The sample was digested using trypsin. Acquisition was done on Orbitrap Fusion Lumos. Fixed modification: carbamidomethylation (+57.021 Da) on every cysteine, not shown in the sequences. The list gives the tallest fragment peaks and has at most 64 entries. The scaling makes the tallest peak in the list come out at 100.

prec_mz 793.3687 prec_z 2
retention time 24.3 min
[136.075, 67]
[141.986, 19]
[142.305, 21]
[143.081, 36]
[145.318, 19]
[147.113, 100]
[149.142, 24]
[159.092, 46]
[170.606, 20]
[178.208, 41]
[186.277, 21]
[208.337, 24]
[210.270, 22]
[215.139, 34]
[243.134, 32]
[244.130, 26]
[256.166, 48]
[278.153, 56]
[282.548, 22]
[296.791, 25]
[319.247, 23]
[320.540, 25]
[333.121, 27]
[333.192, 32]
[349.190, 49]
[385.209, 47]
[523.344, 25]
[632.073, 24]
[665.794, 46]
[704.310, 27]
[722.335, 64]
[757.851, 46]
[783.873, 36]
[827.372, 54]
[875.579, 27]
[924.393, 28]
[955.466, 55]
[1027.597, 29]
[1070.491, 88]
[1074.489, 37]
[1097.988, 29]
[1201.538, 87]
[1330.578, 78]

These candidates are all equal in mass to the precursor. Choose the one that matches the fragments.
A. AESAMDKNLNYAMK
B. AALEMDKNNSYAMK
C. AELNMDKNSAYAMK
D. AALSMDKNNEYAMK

Pick B, AALEMDKNNSYAMK. Matched b and y ions: 5 for A, 15 for B, 5 for C and 10 for D.

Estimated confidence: almost certain, 99%
Peak labels:
* 147.113 = y1
* 278.153 = y2
* 349.190 = y3
* 827.372 = y7
* 955.466 = y8
* 1070.491 = y9
* 1201.538 = y10
* 1330.578 = y11
* 665.794 = y11^2
* 722.335 = y12^2
* 757.851 = y13^2
* 143.081 = b2
* 256.166 = b3
* 385.209 = b4
* 1074.489 = b10
* 215.139 = internal LE-CO
* 243.134 = internal LE
* 244.130 = internal DK
* 136.075 = imm Y